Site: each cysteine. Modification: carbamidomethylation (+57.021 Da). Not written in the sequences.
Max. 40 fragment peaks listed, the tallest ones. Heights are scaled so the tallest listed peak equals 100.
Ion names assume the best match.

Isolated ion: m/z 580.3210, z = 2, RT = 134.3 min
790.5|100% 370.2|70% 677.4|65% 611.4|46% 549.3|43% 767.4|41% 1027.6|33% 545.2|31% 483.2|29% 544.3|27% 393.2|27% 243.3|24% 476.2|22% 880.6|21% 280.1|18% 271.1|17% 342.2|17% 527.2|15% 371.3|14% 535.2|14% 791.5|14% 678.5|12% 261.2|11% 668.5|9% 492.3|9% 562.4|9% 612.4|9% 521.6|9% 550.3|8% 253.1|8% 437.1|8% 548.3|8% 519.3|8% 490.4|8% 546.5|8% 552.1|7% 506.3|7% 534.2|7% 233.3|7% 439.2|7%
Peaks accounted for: 280.1 is y2, 393.2 is y3, 492.3 is y4, 549.3 is y5, 677.4 is y7, 790.5 is y8, 271.1 is b2, 370.2 is b3, 483.2 is b4, 611.4 is b6, 767.4 is b8, 880.6 is b9, 1027.6 is b10, 253.1 is b2-H2O, 243.3 is a2, 342.2 is a3, 371.3 is b3 iso1, 550.3 is y5 iso1, 612.4 is b6 iso1, 678.5 is y7 iso1, 791.5 is y8 iso1
Proposed sequence: [Acetyl]-DLVIGAGVLFN (highly likely)
Elemental formula: C54H86N12O16 | Theoretical neutral mass: 1158.6285 Da | Cleavages seen: 8 of 10 | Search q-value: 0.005 | Protein's organism: Schizosaccharomyces pombe | Observed mass: 1158.627 Da | Order not shown by the fragments: D1-L2, G5-A6

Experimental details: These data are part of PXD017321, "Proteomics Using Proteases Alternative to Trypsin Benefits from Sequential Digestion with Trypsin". The biological source of the sample is Schizosaccharomyces pombe OY26. Tandem mass spectra were obtained on LTQ Orbitrap Elite by means of CID fragmentation. Fragment tolerance: 0.5 m/z.